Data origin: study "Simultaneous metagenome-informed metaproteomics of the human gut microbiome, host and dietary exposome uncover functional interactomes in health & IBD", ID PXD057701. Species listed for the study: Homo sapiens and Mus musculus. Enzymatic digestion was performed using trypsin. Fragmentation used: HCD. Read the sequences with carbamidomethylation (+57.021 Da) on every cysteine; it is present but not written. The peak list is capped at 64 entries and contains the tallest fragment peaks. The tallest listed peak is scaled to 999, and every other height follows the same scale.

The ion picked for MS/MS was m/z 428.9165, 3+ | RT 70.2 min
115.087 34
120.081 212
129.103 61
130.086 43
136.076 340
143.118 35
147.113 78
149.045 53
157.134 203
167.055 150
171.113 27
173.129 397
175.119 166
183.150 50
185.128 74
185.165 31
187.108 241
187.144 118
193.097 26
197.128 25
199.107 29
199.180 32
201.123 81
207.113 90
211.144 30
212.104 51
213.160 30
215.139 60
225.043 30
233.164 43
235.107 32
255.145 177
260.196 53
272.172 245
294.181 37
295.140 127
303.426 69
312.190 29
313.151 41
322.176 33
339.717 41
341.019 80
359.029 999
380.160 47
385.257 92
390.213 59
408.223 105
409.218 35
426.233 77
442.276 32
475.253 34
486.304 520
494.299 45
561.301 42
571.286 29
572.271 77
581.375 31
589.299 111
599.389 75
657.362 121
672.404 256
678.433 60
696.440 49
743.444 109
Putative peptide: NPTIYPLTLPR
ID confidence: very strong
Not ruled out: none in contention
Error: +3.0 ppm
Assignments:
136.076 Y immonium
175.119 y1+
212.104 b2+
255.145 y2-NH3+
272.172 y2+
294.181 internal-PTI-H2O
295.140 b3-H2O+
312.190 internal-PTI
313.151 b3+
339.717 y6-H2O++
385.257 y3+
408.223 b4-H2O+
426.233 b4+
475.253 internal-PTIY
486.304 y4+
561.301 a5+
571.286 b5-H2O+
572.271 b5-NH3+
581.375 y5-H2O+
589.299 b5+
599.389 y5+
678.433 y6-H2O+
696.440 y6+